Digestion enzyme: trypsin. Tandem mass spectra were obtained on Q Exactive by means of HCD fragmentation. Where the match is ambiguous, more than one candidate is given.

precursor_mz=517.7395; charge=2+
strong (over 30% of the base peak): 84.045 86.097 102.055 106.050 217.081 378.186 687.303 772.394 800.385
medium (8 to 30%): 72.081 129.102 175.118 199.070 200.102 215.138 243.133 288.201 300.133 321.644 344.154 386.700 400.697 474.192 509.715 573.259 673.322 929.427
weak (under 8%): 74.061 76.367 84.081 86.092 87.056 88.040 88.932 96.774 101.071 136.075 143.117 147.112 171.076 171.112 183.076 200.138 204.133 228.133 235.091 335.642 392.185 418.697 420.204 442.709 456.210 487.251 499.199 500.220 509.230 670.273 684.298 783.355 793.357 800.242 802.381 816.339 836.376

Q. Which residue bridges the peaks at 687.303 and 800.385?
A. That is a gap of 113.082, so it matches leucine or isoleucine (L/I) (residue mass 113.084).

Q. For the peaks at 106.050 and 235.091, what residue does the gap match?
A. The peaks are 129.041 apart, matching glutamate (E) with residue mass 129.043.

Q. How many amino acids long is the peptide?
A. The peptide is 9 residues long.

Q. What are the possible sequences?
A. SDRDVNLES (0.98)

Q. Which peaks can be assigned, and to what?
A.
  106.05 y1
  235.09 y2
  474.19 b4
  573.26 b5
  687.30 b6
  344.15 b6++
  800.39 b7
  400.70 b7++
  929.43 b8
  88.04 y1-H2O
  217.08 y2-H2O
  670.27 b6-NH3
  335.64 b6-NH3++
  783.36 b7-NH3
  392.19 b7-NH3++
  456.21 b8-H2O++
  772.39 a7
  509.23 precursor-NH3++
  200.14 internal NL-CO
  215.14 internal LE-CO
  228.13 internal NL
  243.13 internal LE
  72.08 imm V
  84.05 imm E-H2O
  86.10 imm L/I
  87.06 imm N
  102.06 imm E

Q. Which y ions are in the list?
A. y1 and y2.

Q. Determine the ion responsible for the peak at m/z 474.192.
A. The ion b4 accounts for m/z 474.192: the first 4 residues (SDRD), charge 1+.